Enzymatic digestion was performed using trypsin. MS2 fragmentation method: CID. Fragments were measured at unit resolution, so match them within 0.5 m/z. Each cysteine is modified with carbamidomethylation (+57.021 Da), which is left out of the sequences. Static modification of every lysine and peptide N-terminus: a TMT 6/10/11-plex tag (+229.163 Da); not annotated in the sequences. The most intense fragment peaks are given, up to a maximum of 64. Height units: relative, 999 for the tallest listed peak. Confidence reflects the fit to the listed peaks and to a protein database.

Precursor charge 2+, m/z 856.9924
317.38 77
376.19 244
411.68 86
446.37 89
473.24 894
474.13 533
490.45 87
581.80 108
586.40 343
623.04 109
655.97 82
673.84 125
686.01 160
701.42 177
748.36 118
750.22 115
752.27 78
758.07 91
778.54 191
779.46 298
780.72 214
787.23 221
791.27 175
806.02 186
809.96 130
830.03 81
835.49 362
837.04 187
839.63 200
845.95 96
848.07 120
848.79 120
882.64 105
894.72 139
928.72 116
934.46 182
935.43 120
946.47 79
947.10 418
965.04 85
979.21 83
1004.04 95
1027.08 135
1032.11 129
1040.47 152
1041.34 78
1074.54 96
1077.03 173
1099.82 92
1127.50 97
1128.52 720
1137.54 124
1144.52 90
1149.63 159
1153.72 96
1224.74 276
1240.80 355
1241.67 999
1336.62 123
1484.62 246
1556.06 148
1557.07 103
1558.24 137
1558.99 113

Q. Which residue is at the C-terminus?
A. That is lysine (K).

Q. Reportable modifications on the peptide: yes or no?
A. No, none to report.

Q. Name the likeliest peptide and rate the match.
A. FLSNSWYIPK - confident

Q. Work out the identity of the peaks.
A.
376.19 y1
473.24 y2
490.45 b2
586.40 y3
778.54 b5
848.07 precursor-18^2
946.47 b6-18
1127.50 b7
1240.80 b8
1336.62 y9

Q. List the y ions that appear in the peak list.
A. y1, y2, y3 and y9.